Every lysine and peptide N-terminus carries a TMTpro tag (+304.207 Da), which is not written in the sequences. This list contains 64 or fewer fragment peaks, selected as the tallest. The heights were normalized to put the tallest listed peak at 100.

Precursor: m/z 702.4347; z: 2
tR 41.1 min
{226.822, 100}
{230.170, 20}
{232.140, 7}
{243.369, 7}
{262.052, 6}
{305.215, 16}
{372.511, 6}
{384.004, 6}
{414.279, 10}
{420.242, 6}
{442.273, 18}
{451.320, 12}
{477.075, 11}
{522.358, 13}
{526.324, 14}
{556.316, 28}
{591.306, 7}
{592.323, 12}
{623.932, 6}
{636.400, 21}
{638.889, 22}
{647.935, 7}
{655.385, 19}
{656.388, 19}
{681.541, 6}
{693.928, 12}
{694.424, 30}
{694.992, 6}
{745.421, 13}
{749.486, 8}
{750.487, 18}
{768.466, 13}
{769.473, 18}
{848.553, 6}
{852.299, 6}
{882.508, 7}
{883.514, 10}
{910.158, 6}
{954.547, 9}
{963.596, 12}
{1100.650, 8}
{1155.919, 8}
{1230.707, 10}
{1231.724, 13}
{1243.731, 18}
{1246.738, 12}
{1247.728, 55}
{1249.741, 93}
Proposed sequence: HNVLNAK
Certainty: 99%
Other possibilities: nothing close
Modifications: only the fixed ones | Molecular formula: C50[13C]14H108N14[15N]4O16 | Calculated monoisotopic mass: 1402.8542 Da | Mass error: +0.5 ppm | Intensity explained: 22% | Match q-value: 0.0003 | Precursor neutral mass: 1402.855 Da
Marked peaks: 305.215 = intact tag; 414.279 = a1; 442.273 = b1; 451.320 = y1; 522.358 = y2; 556.316 = b2; 636.400 = y3; 655.385 = b3; 749.486 = y4; 768.466 = b4; 848.553 = y5; 882.508 = b5

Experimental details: Enzymatic digestion was performed using trypsin. The instrument was Orbitrap Fusion Lumos.